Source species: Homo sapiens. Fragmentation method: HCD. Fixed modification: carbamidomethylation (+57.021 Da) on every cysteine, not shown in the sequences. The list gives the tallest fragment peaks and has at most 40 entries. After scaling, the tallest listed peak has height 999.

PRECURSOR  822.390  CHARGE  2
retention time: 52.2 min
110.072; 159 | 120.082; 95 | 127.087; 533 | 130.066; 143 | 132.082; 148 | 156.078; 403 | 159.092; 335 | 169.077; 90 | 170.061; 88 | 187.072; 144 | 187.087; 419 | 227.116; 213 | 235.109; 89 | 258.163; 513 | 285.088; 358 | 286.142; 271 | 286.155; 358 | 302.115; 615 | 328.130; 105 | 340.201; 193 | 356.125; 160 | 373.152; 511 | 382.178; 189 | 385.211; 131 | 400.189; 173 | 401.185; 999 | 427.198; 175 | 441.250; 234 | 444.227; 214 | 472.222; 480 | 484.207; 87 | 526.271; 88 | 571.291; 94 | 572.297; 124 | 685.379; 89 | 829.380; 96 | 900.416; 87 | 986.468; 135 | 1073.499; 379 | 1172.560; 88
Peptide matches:
1. VWDAVSGDELMTLAH: strong
Modified residues: none
Share of listed intensity explained: 67%
Protein: Serine-threonine kinase receptor-associated protein (STRAP, Q9Y3F4)
Fragment annotation: b3 = 401.185 | internal-WD = 302.115 | a2 = 258.163 | internal-WDA = 373.152 | b4 = 472.222 | y1 = 156.078 | y10 = 1073.499 | b2 = 286.155 | Imm-W = 159.092 | internal-DAV = 286.142 | y4 = 441.250 | a4 = 444.227 | y2 = 227.116 | y3 = 340.201 | Imm-H = 110.072 | internal-DA = 187.072 | y9 = 986.468 | y5 = 572.297 | b5 = 571.291 | y6 = 685.379 | y11 = 1172.560